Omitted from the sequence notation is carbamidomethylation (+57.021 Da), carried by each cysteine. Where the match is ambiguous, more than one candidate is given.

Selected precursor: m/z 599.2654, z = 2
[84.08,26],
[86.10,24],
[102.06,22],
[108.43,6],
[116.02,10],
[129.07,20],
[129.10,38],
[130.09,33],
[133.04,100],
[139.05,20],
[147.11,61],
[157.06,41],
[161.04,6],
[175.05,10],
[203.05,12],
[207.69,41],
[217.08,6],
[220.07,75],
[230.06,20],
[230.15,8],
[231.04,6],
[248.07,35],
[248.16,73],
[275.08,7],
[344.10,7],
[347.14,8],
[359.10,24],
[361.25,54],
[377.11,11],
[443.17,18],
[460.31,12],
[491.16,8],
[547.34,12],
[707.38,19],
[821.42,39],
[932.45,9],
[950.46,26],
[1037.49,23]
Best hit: CSENCSVLTK
Confidence: 0.99
Modifications: only the fixed ones; Precursor mass error: -0.3 ppm; Matched intensity: 80%; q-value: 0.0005; Source protein: Scm-like with four MBT domains protein 1 (SFMBT1, Q9UHJ3); Protein positions: 623-632; Organism: Homo sapiens; Stretches of unproven order: none
Explained peaks:
[84.08,26] (immonium K-NH3),
[86.10,24] (immonium L/I),
[102.06,22] (immonium E),
[108.43,6] (?),
[116.02,10] (?),
[129.07,20] (?),
[129.10,38] (y1-H2O+),
[130.09,33] (y1-NH3+),
[133.04,100] (a1+),
[139.05,20] (?),
[147.11,61] (y1+),
[157.06,41] (?),
[161.04,6] (?),
[175.05,10] (?),
[203.05,12] (?),
[207.69,41] (?),
[217.08,6] (int. SE),
[220.07,75] (a2+),
[230.06,20] (b2-H2O+),
[230.15,8] (y2-H2O+),
[231.04,6] (?),
[248.07,35] (b2+),
[248.16,73] (y2+),
[275.08,7] (int. NC),
[344.10,7] (?),
[347.14,8] (int. CSV),
[359.10,24] (b3-H2O+),
[361.25,54] (y3+),
[377.11,11] (b3+),
[443.17,18] (?),
[460.31,12] (y4+),
[491.16,8] (b4+),
[547.34,12] (y5+),
[707.38,19] (y6+),
[821.42,39] (y7+),
[932.45,9] (y8-H2O+),
[950.46,26] (y8+),
[1037.49,23] (y9+)

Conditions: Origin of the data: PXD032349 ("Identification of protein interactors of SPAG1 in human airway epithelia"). The specimen is from Homo sapiens. The proteins had been digested by trypsin. MS2 spectra: HCD, acquired on Q Exactive HF.